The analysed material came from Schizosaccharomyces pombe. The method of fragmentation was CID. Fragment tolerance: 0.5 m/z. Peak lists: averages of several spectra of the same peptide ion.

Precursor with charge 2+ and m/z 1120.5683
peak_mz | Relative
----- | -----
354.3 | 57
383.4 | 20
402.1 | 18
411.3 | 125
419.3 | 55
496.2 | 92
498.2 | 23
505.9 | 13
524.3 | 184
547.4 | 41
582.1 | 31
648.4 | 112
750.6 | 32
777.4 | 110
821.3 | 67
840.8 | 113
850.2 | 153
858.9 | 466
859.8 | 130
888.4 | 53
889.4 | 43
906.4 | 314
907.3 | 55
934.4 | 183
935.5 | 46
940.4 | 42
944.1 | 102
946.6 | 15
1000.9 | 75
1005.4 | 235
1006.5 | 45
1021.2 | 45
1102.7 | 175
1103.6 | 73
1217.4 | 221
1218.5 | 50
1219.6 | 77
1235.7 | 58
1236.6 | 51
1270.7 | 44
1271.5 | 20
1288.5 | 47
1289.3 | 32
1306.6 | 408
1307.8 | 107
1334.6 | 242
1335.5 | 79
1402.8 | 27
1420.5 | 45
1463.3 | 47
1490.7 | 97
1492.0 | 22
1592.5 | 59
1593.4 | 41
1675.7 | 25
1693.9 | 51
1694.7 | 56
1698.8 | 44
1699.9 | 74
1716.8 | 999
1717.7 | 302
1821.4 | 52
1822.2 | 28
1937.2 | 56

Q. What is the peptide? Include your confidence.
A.
1. Q[Gln->pyro-Glu]ELGIPEAISTLVEETQNASK [very high]

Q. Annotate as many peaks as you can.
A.
  1716.8 y_16
  858.9 y_16^2
  1306.6 y_12
  906.4 y_8
  1717.7 y_16 iso1
  1334.6 b_13
  1005.4 y_9
  1217.4 b_12-H2O
  524.3 b_5
  934.4 b_9
  850.2 y_16-H2O^2
  411.3 b_4
  648.4 y_6
  777.4 y_7
  944.1 y_18^2
  1490.7 y_14
  496.2 a_5
  1335.5 b_13 iso1
  1219.6 y_11
  1699.9 y_16-NH3
  821.3 b_8
  1235.7 b_12
  354.3 b_3
  907.3 y_8 iso1
  419.3 y_4
  888.4 y_8-H2O
  1236.6 b_12 iso1
  1693.9 b_16
  1288.5 y_12-H2O
  935.5 b_9 iso1
  1006.5 y_9 iso1
  1698.8 y_16-H2O
  547.4 y_5
  1289.3 y_12-H2O iso1
  1402.8 y_13-NH3
  1675.7 b_16-H2O
  402.1 y_4-NH3

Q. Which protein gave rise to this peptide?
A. Cytosine-containing mismatch-binding protein 1 (cmb1, Q10241), residues 145 to 165.

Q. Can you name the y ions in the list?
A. y4, y5, y6, y7, y8, y9, y11, y12, y14, y16 and y18.